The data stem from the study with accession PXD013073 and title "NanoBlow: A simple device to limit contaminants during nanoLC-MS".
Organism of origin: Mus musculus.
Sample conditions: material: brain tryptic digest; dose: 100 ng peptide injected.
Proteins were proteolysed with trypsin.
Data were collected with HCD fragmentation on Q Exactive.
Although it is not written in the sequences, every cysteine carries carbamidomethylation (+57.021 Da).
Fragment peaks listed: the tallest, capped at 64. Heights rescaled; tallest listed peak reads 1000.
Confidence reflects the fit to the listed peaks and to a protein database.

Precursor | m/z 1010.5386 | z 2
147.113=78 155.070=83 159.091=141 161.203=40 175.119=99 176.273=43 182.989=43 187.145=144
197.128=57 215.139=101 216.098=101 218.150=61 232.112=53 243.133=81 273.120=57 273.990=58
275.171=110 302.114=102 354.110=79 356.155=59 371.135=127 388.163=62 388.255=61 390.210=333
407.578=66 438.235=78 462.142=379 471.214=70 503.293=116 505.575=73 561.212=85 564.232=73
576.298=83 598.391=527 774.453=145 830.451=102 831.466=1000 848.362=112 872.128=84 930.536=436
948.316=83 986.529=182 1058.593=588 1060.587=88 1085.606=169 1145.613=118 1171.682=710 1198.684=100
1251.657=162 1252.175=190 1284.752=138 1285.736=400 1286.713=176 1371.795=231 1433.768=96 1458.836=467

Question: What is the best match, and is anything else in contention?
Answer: TLTGNTFSLVDCIPLLQK
Probability correct: 99%

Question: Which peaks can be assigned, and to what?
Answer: 147.11 -> y1 | 275.17 -> y2 | 388.26 -> y3 | 598.39 -> y5 | 986.53 -> y8 | 1085.61 -> y9 | 1198.68 -> y10 | 215.14 -> b2 | 197.13 -> b2-H2O | 187.15 -> a2 | 273.12 -> internal TGN

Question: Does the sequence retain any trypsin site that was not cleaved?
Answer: Zero missed sites.